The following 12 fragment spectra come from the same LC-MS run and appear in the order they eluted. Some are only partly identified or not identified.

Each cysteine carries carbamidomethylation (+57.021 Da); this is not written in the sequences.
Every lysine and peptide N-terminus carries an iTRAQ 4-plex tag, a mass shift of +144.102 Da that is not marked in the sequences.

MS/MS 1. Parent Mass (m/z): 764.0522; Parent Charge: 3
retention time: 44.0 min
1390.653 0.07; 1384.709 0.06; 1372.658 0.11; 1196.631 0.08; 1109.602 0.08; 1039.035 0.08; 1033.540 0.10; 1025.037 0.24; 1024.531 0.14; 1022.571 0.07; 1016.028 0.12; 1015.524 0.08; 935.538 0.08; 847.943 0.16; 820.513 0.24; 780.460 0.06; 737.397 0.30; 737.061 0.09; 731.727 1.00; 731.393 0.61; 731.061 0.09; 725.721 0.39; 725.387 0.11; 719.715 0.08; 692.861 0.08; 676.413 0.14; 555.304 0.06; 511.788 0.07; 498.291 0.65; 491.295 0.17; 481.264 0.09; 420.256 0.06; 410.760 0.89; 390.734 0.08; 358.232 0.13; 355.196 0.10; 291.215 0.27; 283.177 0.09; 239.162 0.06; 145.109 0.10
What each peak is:
- intact tag, 145.109
- y1, 291.215
- b7-H3PO4++, 355.196
- b2, 358.232
- y5++, 410.760
- y2, 420.256
- y3, 491.295
- b4-H3PO4, 498.291
- y7++, 511.788
- y8++, 555.304
- y11++, 692.861
- prec-H3PO4+++, 731.393
- prec-H3PO4+++ M+1, 731.727
- y5, 820.513
- y15++, 847.943
- y6, 935.538
- y7, 1022.571
- y8, 1109.602
- y9, 1196.631
- b14-H3PO4, 1372.658
- y11, 1384.709
Suggested sequence: GRAS(+79.97)PGGVSTSSSDGKAEK - very strong

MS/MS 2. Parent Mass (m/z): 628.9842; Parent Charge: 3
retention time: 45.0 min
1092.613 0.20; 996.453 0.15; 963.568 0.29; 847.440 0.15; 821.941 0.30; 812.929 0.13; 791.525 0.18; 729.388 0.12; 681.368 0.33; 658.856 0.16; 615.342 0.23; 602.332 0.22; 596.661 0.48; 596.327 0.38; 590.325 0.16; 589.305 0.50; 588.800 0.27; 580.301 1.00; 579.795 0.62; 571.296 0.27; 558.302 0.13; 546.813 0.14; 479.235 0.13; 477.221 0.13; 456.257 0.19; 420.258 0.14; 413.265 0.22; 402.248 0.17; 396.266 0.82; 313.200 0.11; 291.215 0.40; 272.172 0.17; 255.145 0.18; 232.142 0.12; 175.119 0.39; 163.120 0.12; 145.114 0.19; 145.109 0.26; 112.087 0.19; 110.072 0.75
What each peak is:
- imm(H), 110.072
- intact tag, 145.109
- b1, 232.142
- y1, 291.215
- b2-H2O, 313.200
- y4++, 396.266
- y2-H2O, 402.248
- y2, 420.258
- y7++, 546.813
- b5-H3PO4, 558.302
- prec-H3PO4+++, 596.327
- prec-H3PO4+++ M+1, 596.661
- y8++, 615.342
- y9++, 658.856
- y4, 791.525
- y6, 963.568
- b9-H3PO4, 996.453
- y7, 1092.613
Suggested sequence: SVS(+79.97)ASHEGDVKEK - moderate / SVSAS(+79.97)HEGDVKEK - very weak / S(+79.97)VSASHEGDVKEK - very weak

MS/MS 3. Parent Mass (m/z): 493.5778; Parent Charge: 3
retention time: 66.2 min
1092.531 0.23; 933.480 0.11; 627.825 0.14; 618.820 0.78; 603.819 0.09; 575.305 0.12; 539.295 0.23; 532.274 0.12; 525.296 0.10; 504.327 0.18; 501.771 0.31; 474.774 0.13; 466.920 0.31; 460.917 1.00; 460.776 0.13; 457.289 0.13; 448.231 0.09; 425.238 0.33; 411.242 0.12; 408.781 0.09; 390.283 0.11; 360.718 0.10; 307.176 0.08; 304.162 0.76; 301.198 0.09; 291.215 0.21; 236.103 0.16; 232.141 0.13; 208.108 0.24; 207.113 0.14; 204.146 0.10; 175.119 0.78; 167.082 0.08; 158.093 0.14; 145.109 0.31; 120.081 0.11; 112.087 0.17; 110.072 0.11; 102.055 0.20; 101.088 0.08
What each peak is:
- imm(E), 102.055
- imm(R-NH3), 112.087
- imm(F), 120.081
- intact tag, 145.109
- y1-NH3, 158.093
- y1, 175.119
- a1, 204.146
- b1, 232.141
- y2, 304.162
- b4-H3PO4++, 360.718
- b5-H3PO4++, 425.238
- b3-H3PO4, 448.231
- prec-H3PO4+++, 460.917
- b6-H3PO4++, 474.774
- y7-H3PO4++, 501.771
- y4, 532.274
- b7-H3PO4++, 539.295
- y8-H3PO4++, 575.305
- b8-H3PO4++, 603.819
Suggested sequence: SFS(+79.97)KEVEER - very strong

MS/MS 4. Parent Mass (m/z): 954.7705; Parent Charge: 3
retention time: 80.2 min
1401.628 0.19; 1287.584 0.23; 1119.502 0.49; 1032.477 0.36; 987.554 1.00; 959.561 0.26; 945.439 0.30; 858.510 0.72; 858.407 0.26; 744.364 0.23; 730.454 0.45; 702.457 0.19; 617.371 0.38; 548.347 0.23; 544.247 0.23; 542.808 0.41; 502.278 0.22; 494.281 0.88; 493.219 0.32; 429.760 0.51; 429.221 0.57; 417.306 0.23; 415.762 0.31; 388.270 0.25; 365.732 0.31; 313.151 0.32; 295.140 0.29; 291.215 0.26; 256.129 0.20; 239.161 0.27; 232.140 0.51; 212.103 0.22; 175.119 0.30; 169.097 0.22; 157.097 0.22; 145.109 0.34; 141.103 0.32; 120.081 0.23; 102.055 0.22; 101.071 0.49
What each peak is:
- imm(Q), 101.071
- imm(E), 102.055
- int. PA-CO, 141.103
- intact tag, 145.109
- int. PA, 169.097
- y1, 175.119
- int. GGP, 212.103
- y2, 232.140
- int. PAS, 256.129
- int. PSQ-H2O, 295.140
- int. PSQ, 313.151
- b4-H3PO4++, 365.732
- b1, 417.306
- y4-CH4SO, 429.221
- b5-H3PO4++, 429.760
- y4, 493.219
- b6-H3PO4++, 494.281
- b7-H3PO4++, 542.808
- y5-CH4SO, 544.247
- b2, 548.347
- b3-H3PO4, 617.371
- b4-H3PO4, 730.454
- y7-CH4SO, 744.364
- y8-CH4SO, 858.407
- b5-H3PO4, 858.510
- y9-CH4SO, 945.439
- b6-H3PO4, 987.554
- y10-CH4SO, 1032.477
- y11-CH4SO, 1119.502
- y15-CH4SO, 1401.628
Suggested sequence: KMS(+79.97)LQEPSQGGPASSSNSLDM(+15.99)NGR - strong

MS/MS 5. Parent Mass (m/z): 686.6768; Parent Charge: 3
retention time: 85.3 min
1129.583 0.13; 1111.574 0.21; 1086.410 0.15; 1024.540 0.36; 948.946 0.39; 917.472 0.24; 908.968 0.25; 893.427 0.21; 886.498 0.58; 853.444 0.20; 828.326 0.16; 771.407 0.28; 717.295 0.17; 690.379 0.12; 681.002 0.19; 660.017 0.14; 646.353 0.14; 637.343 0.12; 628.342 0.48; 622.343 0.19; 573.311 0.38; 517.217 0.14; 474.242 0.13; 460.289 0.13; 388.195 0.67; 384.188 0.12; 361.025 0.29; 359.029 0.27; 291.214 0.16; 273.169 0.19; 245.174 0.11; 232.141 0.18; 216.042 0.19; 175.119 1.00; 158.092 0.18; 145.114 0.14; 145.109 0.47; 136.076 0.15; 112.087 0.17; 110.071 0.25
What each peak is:
- imm(R-NH3), 112.087
- imm(Y), 136.076
- intact tag, 145.109
- y1-NH3, 158.092
- y1, 175.119
- imm(Y(ph)), 216.042
- a1, 245.174
- b1, 273.169
- b4, 474.242
- y3, 517.217
- b5, 573.311
- prec-NH3+++, 681.002
- y5, 717.295
- b13++, 771.407
- y6-H2O, 828.326
- y15++, 893.427
- y8-NH3, 1086.410
Suggested sequence: QGSGVILRQEEAEY(+79.97)VR - strong

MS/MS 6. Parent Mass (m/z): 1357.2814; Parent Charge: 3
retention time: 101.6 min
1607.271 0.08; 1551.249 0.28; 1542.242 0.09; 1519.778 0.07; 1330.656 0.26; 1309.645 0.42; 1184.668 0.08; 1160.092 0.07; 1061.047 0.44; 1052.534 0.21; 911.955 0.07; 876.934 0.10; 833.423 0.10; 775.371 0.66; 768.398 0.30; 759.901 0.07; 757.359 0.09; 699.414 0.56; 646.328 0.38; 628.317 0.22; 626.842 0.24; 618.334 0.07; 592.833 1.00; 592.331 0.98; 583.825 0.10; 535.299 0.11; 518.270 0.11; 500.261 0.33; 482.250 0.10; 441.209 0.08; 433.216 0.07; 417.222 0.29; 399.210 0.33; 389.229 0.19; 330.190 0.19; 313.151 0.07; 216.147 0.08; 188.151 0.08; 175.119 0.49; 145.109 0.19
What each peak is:
- intact tag, 145.109
- y1, 175.119
- a1, 188.151
- b1, 216.147
- int. PSQ, 313.151
- b2, 330.190
- a3, 389.229
- b3-H2O, 399.210
- b3, 417.222
- int. PSQQ, 441.209
- b4-H2O, 500.261
- b4, 518.270
- y12++, 592.331
- y12++ M+1, 592.833
- a5, 618.334
- y13-H3PO4++, 626.842
- b5-H2O, 628.317
- b5, 646.328
- y7, 699.414
- b6-H2O, 757.359
- y16-H3PO4++, 768.398
- b6, 775.371
- y19-H3PO4++, 911.955
Suggested sequence: ANSTQEPSQQPASSGAS(+79.97)PLSASEGPES(+79.97)PGSSRPSVAGLR - very weak / ANSTQEPS(+79.97)QQPASSGASPLSASEGPES(+79.97)PGSSRPSVAGLR - very weak / ANSTQEPSQQPASSGASPLS(+79.97)ASEGPES(+79.97)PGSSRPSVAGLR - very weak / ANSTQEPSQQPAS(+79.97)SGASPLSASEGPES(+79.97)PGSSRPSVAGLR - very weak

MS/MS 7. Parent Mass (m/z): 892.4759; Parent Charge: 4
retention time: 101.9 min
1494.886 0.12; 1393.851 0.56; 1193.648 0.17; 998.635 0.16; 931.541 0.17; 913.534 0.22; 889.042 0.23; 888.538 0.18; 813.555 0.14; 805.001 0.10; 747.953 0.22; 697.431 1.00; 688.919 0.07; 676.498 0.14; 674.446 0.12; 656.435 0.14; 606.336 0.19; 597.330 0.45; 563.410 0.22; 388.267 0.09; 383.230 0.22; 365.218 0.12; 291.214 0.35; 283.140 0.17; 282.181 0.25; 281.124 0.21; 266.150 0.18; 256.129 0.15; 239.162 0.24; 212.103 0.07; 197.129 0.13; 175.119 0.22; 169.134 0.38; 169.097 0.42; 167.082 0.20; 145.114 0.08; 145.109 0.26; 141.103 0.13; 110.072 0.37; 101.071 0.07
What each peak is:
- imm(Q), 101.071
- imm(H), 110.072
- int. PA-CO, 141.103
- intact tag, 145.109
- int. PA, 169.097
- int. PV-CO, 169.134
- int. PV, 197.129
- int. PN, 212.103
- int. TPG, 256.129
- int. PAL, 282.181
- int. PGQ, 283.140
- y1, 291.214
- int. PALT, 383.230
- y2, 563.410
- b4-H2O, 656.435
- b4, 674.446
- y3, 676.498
- y10-NH3++, 688.919
- y10++, 697.431
- y11++, 747.953
- y4, 813.555
- y14++, 888.538
- y14++ M+1, 889.042
- b7-H3PO4, 931.541
- y6, 998.635
- y10, 1393.851
- y11, 1494.886
Suggested sequence: IKGSSST(+79.97)PNSPVTS(+79.97)PALTPGQINAHLKK - very weak / IKGSSST(+79.97)PNS(+79.97)PVTSPALTPGQINAHLKK - very weak / IKGSSSTPNS(+79.97)PVTS(+79.97)PALTPGQINAHLKK - very weak / IKGSSS(+79.97)TPNSPVTS(+79.97)PALTPGQINAHLKK - very weak

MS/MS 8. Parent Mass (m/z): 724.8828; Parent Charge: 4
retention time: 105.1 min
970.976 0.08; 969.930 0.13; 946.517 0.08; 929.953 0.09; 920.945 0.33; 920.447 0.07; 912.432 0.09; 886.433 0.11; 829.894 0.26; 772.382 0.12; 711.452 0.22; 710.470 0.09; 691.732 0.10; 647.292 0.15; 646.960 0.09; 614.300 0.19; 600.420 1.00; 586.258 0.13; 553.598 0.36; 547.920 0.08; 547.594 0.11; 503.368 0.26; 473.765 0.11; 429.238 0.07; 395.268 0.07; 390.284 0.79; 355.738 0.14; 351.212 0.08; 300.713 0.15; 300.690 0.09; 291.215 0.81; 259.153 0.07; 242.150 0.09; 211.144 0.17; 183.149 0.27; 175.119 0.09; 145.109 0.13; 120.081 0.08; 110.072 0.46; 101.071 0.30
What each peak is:
- imm(Q), 101.071
- imm(H), 110.072
- intact tag, 145.109
- int. PI-CO, 183.149
- int. PI, 211.144
- int. IQ, 242.150
- b1, 259.153
- y1, 291.215
- b3-H3PO4++, 300.690
- y4++, 300.713
- b4-H3PO4++, 351.212
- y2, 390.284
- b7-H3PO4++, 473.765
- y3, 503.368
- b13+++, 547.920
- b14+++, 586.258
- y4, 600.420
- y5-NH3, 711.452
- b13-H3PO4++, 772.382
- b14-H3PO4++, 829.894
- b5, 886.433
- b16-H3PO4++, 929.953
- b7-H3PO4, 946.517
- b16-H2O++, 969.930
Suggested sequence: NKS(+79.97)TSSAMGGSHQDLSVIQPIVK - strong / NKST(+79.97)SSAMGGSHQDLSVIQPIVK - very weak

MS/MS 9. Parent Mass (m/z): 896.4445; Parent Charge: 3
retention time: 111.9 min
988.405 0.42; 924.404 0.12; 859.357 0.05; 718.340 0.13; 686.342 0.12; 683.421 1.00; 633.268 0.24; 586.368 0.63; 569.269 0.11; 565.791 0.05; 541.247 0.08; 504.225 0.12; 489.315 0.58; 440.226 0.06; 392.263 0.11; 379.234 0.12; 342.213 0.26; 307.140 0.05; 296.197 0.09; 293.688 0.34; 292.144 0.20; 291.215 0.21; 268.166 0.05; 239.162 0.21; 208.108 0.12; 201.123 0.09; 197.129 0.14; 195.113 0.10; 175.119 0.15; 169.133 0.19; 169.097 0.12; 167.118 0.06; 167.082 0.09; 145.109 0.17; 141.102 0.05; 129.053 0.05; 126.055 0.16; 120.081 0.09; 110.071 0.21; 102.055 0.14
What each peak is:
- imm(E), 102.055
- int. PA-CO, 141.102
- intact tag, 145.109
- int. PP-CO, 167.118
- int. PA, 169.097
- int. PV-CO, 169.133
- int. PP, 195.113
- int. PV, 197.129
- int. VT, 201.123
- int. PAV, 268.166
- y1, 291.215
- b1, 292.144
- y4++, 293.688
- int. PVV, 296.197
- y5++, 342.213
- y2, 392.263
- b3-CH4SO, 440.226
- y3, 489.315
- b3, 504.225
- b4-CH4SO, 569.269
- y4, 586.368
- b4, 633.268
- y5, 683.421
- b6, 859.357
- b7-CH4SO, 924.404
- b7, 988.405
Suggested sequence: M(+15.99)PDEPEEPVVTVSS(+79.97)PAVPPPTK - weak / M(+15.99)PDEPEEPVVTVS(+79.97)SPAVPPPTK - very weak / M(+15.99)PDEPEEPVVT(+79.97)VSSPAVPPPTK - very weak

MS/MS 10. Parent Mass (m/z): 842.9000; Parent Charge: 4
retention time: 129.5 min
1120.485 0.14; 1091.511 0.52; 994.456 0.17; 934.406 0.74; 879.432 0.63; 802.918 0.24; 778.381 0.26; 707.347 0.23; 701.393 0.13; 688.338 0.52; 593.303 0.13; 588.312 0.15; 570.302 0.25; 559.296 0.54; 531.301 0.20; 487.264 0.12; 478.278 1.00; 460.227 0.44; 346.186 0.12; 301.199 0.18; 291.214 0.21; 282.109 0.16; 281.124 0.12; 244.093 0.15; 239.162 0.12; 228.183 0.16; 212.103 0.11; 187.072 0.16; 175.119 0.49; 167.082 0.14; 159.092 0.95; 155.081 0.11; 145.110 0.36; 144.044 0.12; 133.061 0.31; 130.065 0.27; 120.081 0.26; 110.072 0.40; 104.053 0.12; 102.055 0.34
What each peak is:
- imm(E), 102.055
- imm(M), 104.053
- imm(H), 110.072
- imm(F), 120.081
- intact tag, 145.110
- int. GP, 155.081
- imm(W), 159.092
- y1, 175.119
- int. PN, 212.103
- b2, 346.186
- b3, 460.227
- y4, 478.278
- a4, 531.301
- b4, 559.296
- y5, 593.303
- b5, 688.338
- y6, 707.347
- y7, 778.381
- b11++, 802.918
- y8, 879.432
- b7, 934.406
- y9, 994.456
- y10, 1091.511
- b8, 1120.485
Suggested sequence: SNNVEMDWVLKHTGPNS(+79.97)PDTANDGFVR - strong / SNNVEMDWVLKHT(+79.97)GPNSPDTANDGFVR - very weak

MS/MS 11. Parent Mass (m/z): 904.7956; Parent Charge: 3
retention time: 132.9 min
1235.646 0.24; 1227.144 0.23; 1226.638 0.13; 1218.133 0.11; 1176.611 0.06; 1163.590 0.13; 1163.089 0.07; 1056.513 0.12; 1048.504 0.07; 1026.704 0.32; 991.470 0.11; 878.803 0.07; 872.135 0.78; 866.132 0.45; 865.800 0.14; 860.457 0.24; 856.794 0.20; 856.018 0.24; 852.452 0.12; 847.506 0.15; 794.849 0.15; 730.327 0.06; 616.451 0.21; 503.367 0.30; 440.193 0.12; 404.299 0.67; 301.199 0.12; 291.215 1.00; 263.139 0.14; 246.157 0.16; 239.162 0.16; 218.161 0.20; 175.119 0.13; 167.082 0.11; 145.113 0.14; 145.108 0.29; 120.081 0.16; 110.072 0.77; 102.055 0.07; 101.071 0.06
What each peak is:
- imm(E), 102.055
- intact tag, 145.108
- a1, 218.161
- b1, 246.157
- y1, 291.215
- y2, 404.299
- y3, 503.367
- y4, 616.451
- b11-H3PO4++, 730.327
- b12-H3PO4++, 794.849
- y13-NH3++, 847.506
- y13++, 856.018
- prec-H3PO4+++, 872.135
- y8, 1026.704
- b17-H3PO4++, 1056.513
Suggested sequence: TS(+79.97)SEEEDNRREEPSLLLVLK - weak / TSS(+79.97)EEEDNRREEPSLLLVLK - weak / T(+79.97)SSEEEDNRREEPSLLLVLK - very weak

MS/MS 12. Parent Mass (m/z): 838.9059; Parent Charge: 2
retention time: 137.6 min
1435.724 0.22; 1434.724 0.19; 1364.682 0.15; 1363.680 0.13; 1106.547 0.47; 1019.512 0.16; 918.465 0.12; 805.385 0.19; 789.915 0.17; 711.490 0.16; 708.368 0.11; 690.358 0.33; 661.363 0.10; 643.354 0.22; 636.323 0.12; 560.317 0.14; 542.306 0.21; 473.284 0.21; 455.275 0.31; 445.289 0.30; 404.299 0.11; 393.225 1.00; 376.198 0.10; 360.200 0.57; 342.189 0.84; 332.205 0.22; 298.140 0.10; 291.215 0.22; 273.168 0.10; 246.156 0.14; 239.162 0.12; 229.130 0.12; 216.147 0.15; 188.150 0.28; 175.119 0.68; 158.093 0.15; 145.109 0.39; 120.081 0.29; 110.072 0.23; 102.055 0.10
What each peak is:
- imm(F), 120.081
- intact tag, 145.109
- y1-NH3, 158.093
- y1, 175.119
- a1, 188.150
- b1, 216.147
- y2-NH3, 229.130
- y2, 246.156
- b2, 273.168
- a3, 332.205
- b3-H2O, 342.189
- b3, 360.200
- y3-NH3, 376.198
- y3, 393.225
- a4, 445.289
- b4-H2O, 455.275
- b4, 473.284
- b5-H2O, 542.306
- b5, 560.317
- b6-H2O, 643.354
- b6, 661.363
- y6-H3PO4, 690.358
- prec-H3PO4++, 789.915
- y7-H3PO4, 805.385
- y8-H3PO4, 918.465
- y9-H3PO4, 1019.512
- y10-H3PO4, 1106.547
- y13-H3PO4, 1363.680
- y13-H3PO4 M+1, 1364.682
Suggested sequence: AGSISTLDS(+79.97)LDFAR - very strong

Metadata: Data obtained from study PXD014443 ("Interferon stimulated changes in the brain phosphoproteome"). Origin (species): Mus musculus. Experimental condition: material: primary astrocytes; extract: singly phosphorylated peptides; fraction: 2. Protease used: trypsin. Source instrument: Q Exactive.